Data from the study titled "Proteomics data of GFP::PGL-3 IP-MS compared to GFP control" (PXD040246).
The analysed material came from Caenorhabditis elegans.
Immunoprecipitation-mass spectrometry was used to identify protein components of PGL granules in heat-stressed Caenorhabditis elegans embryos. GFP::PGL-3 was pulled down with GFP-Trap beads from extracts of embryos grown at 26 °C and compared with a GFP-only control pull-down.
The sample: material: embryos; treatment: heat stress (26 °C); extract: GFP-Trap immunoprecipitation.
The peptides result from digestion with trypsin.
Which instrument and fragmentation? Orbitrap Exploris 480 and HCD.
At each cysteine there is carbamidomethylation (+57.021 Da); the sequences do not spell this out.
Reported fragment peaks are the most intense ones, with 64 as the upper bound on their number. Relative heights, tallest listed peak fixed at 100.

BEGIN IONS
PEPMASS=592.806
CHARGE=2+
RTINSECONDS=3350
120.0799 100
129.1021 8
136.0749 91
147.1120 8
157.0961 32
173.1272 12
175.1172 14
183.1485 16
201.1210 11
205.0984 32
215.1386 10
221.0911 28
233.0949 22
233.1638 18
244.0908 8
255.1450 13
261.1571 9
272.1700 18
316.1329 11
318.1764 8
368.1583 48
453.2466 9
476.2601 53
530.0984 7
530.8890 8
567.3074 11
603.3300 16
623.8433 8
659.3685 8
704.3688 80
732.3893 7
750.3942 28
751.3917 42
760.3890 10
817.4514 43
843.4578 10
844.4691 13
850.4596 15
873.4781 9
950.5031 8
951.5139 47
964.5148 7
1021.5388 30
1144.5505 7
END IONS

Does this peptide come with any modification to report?
Modifications to report: none.

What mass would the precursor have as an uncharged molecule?
In daltons, 1183.597, from (m/z − 1.00728) × 2.

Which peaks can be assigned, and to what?
  175.1172 y1
  272.1700 y2
  476.2601 y4
  704.3688 y6
  817.4514 y7
  964.5148 y8
  1021.5388 y9
  221.0911 b2
  368.1583 b3
  255.1450 y2-NH3
  233.1638 internal-FI-CO
  261.1571 internal-FI
  318.1764 internal-GFI
  120.0799 immonium F
  136.0749 immonium Y

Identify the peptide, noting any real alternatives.
YGFILDGFPR 0.99

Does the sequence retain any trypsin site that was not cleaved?
None present.

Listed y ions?
y1, y2, y4, y6, y7, y8 and y9.

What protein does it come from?
Adenylate kinase (let-754, P34346), residues 105 to 114.